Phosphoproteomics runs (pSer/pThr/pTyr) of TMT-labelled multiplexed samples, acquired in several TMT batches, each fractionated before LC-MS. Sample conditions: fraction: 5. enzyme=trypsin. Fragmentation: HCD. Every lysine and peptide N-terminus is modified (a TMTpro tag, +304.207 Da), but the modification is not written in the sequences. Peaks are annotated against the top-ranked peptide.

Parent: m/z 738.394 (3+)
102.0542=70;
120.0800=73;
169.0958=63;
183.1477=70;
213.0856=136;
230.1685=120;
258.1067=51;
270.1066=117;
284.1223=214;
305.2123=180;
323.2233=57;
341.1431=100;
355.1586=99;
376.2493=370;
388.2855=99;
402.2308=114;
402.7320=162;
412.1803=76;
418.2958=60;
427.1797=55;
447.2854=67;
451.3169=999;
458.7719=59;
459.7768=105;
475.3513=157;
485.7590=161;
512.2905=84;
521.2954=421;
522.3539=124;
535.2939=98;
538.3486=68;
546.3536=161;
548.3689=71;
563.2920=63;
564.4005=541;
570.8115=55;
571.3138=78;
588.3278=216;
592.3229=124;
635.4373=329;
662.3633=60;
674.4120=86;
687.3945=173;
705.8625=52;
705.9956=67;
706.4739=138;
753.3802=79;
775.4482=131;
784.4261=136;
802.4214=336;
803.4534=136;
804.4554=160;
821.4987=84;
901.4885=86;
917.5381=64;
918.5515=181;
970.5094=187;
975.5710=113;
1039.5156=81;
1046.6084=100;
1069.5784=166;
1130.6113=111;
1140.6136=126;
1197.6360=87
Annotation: 451.3169 y1 +K | 564.4005 y2 +L | 635.4373 y3 +A | 706.4739 y4 +A | 821.4987 y5 +D | 918.5515 y6 +P | 459.7768 y6++ | 975.5710 y7 +G | 1046.6084 y8 +A | 376.2493 b1 +A | 588.3278 b3 +PD | 687.3945 b4 +V | 802.4214 b5 +D | 901.4885 b6 +V | 970.5094 b7-H3PO4 | 1069.5784 b8-H3PO4 | 1140.6136 b9-H3PO4 | 1197.6360 b10-H3PO4 | 213.0856 PD internal | 258.1067 DAA internal | 270.1066 GPD internal | 284.1223 PDA internal | 341.1431 AGPD internal | 355.1586 PDAA internal | 427.1797 PDVD internal | 305.2123 cleaved tag
Candidate: APDVDVS[+79.9663]VAGPDAALK (near certain, 99%)
Mods: phosphorylation on S7; Elemental formula: C82[13C]14H160N19[15N]4O33P; Backbone bonds with an ion: 13 of 15; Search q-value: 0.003; Measured neutral mass: 2212.160 Da; Order not fixed by the main ion series: P2-D3, S7-V8